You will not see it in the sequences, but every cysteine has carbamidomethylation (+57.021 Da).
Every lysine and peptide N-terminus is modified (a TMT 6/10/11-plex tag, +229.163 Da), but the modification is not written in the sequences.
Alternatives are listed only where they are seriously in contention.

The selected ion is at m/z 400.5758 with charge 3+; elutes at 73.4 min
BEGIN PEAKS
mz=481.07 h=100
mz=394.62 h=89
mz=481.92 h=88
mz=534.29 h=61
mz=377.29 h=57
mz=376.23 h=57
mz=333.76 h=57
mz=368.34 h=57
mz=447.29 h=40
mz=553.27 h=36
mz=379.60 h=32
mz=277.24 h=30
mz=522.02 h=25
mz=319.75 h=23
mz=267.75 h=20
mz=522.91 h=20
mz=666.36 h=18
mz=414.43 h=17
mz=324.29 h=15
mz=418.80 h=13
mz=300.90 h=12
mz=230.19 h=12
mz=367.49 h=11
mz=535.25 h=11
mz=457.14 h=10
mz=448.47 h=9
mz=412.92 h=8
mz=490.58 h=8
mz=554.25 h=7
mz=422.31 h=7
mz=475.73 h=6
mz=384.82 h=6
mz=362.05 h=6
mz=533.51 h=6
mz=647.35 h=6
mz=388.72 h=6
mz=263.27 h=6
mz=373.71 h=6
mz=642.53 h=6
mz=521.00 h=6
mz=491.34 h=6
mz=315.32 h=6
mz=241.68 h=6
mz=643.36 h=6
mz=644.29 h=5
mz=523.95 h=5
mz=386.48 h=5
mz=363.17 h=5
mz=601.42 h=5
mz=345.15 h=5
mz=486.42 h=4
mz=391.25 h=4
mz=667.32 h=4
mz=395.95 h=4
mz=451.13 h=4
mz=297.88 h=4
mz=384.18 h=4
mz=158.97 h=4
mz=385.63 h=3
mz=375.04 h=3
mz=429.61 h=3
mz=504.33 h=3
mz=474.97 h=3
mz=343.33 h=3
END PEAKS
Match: HDALSAK (confident)
Molecular formula: C47[13C]8H92N12[15N]2O15 | Calculated monoisotopic mass: 1198.7076 Da | Share of listed intensity explained: 51% | Measured neutral mass: 1198.706 Da
Labelled peaks: 267.75 is y3++, 277.24 is b3++, 324.29 is y4++, 333.76 is b4++, 368.34 is b5-H2O++, 376.23 is y1, 377.29 is b5++, 394.62 is precursor-H2O+++, 412.92 is b6++, 447.29 is y2, 448.47 is y2 13C, 534.29 is y3, 553.27 is b3, 554.25 is b3 13C, 647.35 is y4, 666.36 is b4, 667.32 is b4 13C

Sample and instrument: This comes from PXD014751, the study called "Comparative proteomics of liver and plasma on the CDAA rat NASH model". This sample is of Rattus norvegicus origin. Digestion enzyme: trypsin. Which instrument and fragmentation? Orbitrap Fusion Lumos and CID. Fragment masses are of low resolution, good to about 0.5 m/z.